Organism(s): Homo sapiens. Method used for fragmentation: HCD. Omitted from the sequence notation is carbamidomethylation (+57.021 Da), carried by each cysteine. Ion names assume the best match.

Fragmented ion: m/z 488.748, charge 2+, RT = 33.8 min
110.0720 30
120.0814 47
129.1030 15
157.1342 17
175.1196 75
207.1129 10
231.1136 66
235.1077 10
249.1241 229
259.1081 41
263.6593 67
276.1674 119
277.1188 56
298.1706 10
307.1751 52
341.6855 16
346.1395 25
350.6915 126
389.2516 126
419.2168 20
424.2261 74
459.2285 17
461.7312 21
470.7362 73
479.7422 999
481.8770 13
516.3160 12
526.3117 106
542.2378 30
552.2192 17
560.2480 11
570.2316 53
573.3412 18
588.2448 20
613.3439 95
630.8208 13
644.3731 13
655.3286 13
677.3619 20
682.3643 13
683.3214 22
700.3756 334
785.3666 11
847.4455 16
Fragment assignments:
175.1196 → y1 +R
276.1674 → y2 +T
389.2516 → y3 +I
526.3117 → y4 +H
263.6593 → y4^2
613.3439 → y5 +S
307.1751 → y5^2
700.3756 → y6 +S
350.6915 → y6^2
847.4455 → y7 +F
424.2261 → y7^2
277.1188 → b2 +EF
588.2448 → b5 +SSH
298.1706 → y5-H2O^2
682.3643 → y6-H2O
341.6855 → y6-H2O^2
259.1081 → b2-H2O
346.1395 → b3-H2O
570.2316 → b5-H2O
683.3214 → b6-H2O
249.1241 → a2
560.2480 → a5
479.7422 → parent-H2O^2
207.1129 → int(FS-CO)
235.1077 → int(FS)
110.0720 → imm(H)
120.0814 → imm(F)
Proposed peptide: EFSSHITR
Confidence in the match: 0.99
Modified residues: none
Formula: C42H65N13O14
Taxon: Homo sapiens
Neutral mass: 975.481 Da
Stretches of unproven order: none